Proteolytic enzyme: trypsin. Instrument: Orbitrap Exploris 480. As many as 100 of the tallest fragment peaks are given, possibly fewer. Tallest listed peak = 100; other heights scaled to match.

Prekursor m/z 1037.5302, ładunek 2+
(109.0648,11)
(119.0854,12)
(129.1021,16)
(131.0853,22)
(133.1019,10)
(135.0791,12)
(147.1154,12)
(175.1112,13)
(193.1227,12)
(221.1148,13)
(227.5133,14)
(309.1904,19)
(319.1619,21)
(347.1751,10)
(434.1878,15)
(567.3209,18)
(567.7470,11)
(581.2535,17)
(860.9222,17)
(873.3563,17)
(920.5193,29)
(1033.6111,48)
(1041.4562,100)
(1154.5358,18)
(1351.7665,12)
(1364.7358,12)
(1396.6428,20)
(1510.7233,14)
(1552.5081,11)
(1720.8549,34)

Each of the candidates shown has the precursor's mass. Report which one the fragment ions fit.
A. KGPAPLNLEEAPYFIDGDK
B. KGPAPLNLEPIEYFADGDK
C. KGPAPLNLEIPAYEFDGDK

C fits best.

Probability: 99%
Marked peaks:
y1-H2O: 129.1021
y1: 147.1154
y3: 319.1619
y4: 434.1878
y5: 581.2535
y15²⁺: 860.9222
y7: 873.3563
b9: 920.5193
b10: 1033.6111
y9: 1041.4562
y10: 1154.5358
b13: 1364.7358
y12: 1396.6428
y13: 1510.7233
y15: 1720.8549